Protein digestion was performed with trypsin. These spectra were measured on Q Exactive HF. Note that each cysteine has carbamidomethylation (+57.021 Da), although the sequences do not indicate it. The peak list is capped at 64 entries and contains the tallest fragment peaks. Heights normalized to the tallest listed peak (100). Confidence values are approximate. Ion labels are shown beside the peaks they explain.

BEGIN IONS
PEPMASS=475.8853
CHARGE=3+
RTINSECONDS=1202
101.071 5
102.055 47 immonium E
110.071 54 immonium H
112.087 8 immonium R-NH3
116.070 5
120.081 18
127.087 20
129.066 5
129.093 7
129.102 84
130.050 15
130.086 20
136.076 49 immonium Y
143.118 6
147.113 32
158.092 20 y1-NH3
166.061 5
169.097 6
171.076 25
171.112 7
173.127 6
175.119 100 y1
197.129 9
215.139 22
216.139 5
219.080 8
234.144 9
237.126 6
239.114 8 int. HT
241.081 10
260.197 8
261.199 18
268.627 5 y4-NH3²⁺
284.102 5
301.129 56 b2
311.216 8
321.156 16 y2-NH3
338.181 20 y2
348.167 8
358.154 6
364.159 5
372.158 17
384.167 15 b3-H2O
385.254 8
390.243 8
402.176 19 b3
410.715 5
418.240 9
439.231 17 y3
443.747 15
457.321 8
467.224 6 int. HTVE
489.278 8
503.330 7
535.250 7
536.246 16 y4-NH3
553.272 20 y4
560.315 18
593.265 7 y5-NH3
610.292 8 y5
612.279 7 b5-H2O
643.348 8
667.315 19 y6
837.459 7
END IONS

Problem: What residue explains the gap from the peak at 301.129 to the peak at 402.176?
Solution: Measured gap 101.047 versus residue mass 101.048: a match to threonine (T).

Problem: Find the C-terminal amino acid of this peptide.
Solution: Arginine (R)

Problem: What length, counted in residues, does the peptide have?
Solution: A total of 12 residues.

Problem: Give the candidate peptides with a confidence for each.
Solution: YHTVEEGGNTYR [near certain, 99%]

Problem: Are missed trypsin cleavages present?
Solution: There are none.

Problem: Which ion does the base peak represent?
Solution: Assignment for m/z 175.119: y1, i.e. the last residue (R), charge 1+.